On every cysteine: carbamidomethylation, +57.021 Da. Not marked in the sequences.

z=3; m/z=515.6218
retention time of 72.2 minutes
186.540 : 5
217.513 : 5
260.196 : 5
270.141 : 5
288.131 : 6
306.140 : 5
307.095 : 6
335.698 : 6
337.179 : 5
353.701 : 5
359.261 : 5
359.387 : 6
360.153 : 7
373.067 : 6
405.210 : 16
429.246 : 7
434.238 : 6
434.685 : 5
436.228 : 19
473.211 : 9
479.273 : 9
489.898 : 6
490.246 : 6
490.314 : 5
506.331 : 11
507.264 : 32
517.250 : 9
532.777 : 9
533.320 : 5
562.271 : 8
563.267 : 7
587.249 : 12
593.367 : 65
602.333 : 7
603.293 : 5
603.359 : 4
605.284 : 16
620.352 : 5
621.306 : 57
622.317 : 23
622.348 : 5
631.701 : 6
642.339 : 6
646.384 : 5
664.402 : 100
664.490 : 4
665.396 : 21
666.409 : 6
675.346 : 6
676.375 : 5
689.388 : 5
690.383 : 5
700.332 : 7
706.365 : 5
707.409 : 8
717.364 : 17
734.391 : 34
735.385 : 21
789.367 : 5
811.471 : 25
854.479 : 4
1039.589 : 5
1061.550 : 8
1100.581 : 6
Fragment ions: 260.20 y2, 359.26 y3, 506.33 y4, 593.37 y5, 664.40 y6, 811.47 y7, 436.23 b4, 507.26 b5, 621.31 b6, 734.39 b7, 646.38 y6-18, 490.25 b5-17, 603.29 b6-18, 717.36 b7-17, 479.27 a5, 405.21 ASFV internal
Rank 1: NAIHANLFASFVLK (0.99)
PTMs: none | Calculated monoisotopic mass: 1543.8511 Da | Mass error: -4.9 ppm | Matched intensity: 55% | Bonds covered: 9 of 13 | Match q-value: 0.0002 | Species: Homo sapiens | Order not fixed by the main ion series: N1-H4, L13-K14

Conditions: Sampled organism(s): Homo sapiens. The sample: strain: FreeStyle 293-F; material: cells; treatment: vehicle (DMSO); time: 10 min. The digest was prepared with trypsin.